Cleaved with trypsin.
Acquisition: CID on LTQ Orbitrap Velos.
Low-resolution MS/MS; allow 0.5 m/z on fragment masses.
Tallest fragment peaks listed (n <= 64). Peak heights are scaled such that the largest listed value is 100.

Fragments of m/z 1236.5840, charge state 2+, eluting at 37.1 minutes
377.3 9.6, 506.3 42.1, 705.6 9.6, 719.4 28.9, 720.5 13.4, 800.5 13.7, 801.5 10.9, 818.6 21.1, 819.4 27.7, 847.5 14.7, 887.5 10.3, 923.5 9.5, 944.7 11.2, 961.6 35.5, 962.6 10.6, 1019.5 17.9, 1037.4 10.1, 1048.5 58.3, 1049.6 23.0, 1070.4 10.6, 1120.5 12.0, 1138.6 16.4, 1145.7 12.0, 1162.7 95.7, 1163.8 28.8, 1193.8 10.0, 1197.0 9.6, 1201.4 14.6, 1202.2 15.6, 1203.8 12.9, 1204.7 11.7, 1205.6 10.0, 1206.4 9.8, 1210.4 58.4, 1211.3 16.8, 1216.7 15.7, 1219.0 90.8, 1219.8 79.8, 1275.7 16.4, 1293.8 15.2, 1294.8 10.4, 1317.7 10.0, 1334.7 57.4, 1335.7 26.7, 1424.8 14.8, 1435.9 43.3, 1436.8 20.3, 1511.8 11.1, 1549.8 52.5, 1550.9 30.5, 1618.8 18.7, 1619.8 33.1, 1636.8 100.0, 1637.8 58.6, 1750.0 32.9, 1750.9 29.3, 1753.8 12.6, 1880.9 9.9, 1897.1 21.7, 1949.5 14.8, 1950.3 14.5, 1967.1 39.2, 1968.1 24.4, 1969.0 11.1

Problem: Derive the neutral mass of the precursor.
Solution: 2471.153 Da, from (m/z − 1.00728) × 2.

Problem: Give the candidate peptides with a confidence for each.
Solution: NTTTSAFLSNTTANSNQNVETTR 99%

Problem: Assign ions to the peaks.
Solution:
377.3	y3
506.3	y4
705.6	b7-H2O
719.4	y6
720.5	y6 M+1
818.6	b8-H2O
847.5	y7
923.5	b9
961.6	y8
962.6	y8 M+1
1019.5	b10-H2O
1048.5	y9
1049.6	y9 M+1
1138.6	b11
1145.7	y10-NH3
1162.7	y10
1163.8	y10 M+1
1216.7	y11-NH3
1293.8	b13-NH3
1294.8	b13-NH3 M+1
1317.7	y12-NH3
1334.7	y12
1335.7	y12 M+1
1424.8	b14
1435.9	y13
1436.8	y13 M+1
1511.8	b15
1549.8	y14
1550.9	y14 M+1
1618.8	y15-H2O
1619.8	y15-NH3
1636.8	y15
1637.8	y15 M+1
1750.0	y16
1750.9	y16 M+1
1753.8	b17
1897.1	y17
1967.1	b19
1968.1	y18
1969.0	y18 M+1

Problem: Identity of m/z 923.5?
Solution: m/z 923.5 corresponds to b9, i.e. the first 9 residues (NTTTSAFLS), charge 1+.

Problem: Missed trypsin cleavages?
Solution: Zero.

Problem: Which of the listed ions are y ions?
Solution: y3, y4, y6, y7, y8, y9, y10, y12, y13, y14, y15, y16, y17 and y18.

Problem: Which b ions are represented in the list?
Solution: b9, b11, b14, b15, b17 and b19.